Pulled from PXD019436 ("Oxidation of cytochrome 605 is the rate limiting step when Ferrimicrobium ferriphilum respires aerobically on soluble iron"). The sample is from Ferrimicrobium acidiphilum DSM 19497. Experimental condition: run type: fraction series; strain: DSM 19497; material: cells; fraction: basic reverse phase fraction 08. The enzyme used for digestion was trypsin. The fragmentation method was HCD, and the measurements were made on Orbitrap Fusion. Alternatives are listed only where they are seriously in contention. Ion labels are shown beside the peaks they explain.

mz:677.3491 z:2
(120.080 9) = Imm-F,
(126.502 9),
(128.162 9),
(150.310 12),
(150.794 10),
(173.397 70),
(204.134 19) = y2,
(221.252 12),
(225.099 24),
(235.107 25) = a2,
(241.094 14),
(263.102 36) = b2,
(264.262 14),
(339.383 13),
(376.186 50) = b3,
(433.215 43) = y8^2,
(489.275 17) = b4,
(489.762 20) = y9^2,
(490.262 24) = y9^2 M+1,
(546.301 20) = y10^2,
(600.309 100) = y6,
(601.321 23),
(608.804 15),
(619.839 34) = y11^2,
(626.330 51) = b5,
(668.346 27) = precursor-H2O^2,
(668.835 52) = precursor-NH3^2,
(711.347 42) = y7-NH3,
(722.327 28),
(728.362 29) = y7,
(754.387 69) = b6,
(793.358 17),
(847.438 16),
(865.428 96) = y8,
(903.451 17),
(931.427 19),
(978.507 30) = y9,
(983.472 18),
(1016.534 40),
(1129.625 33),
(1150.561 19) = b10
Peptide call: DFLLHQPNANGK [99%]
Molecular formula: C60H92N18O18
Bond coverage: 7 of 11
Organism: Ferrimicrobium acidiphilum